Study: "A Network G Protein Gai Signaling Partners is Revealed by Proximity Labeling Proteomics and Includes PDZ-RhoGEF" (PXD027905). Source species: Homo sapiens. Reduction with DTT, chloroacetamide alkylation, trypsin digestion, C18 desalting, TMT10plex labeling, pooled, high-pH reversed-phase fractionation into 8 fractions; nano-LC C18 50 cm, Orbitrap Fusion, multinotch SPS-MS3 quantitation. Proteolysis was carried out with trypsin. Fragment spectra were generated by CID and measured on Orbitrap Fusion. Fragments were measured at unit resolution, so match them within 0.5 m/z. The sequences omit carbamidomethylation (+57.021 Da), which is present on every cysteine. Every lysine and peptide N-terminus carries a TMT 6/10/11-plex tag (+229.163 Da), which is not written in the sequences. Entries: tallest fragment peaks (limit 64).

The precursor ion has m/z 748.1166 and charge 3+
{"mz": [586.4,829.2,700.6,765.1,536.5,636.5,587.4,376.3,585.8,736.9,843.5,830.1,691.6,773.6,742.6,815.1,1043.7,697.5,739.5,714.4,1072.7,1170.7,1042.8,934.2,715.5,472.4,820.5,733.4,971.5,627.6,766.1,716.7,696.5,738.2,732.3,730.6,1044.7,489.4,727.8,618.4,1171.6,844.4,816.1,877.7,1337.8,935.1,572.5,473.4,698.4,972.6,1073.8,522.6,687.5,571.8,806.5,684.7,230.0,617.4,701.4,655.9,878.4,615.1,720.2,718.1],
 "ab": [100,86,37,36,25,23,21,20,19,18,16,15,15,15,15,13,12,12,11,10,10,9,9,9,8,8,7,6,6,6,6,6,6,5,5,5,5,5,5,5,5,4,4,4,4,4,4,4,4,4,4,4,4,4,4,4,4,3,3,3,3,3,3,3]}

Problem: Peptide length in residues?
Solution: Residue count: 13.

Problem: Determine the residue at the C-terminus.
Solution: Lysine (K).

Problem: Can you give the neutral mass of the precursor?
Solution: The m/z less the proton mass (1.00728), all multiplied by 3, is 2241.328 Da.

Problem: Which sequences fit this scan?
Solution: KLNEQVTQEQPLK
ID confidence: 99%

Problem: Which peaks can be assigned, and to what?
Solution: 376.3 [y1] | 489.4 [y2] | 536.5 [b5²⁺] | 585.8 [b6²⁺] | 586.4 [y3] | 636.5 [b7²⁺] | 691.6 [b8-H2O²⁺] | 696.5 [y4-H2O] | 697.5 [y4-NH3] | 698.4 [y4-NH3 13C] | 700.6 [b8²⁺ or b2] | 714.4 [y4] | 765.1 [b9²⁺] | 829.2 [b10²⁺] | 843.5 [y5] | 844.4 [y5 13C] | 877.7 [b11²⁺] | 934.2 [b12²⁺] | 971.5 [y6] | 972.6 [y6 13C] | 1043.7 [a5] | 1072.7 [y7] | 1073.8 [y7 13C] | 1170.7 [b6]

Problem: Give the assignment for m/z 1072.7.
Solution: For m/z 1072.7, the assignment is y7: the last 7 residues (TQEQPLK), charge 1+.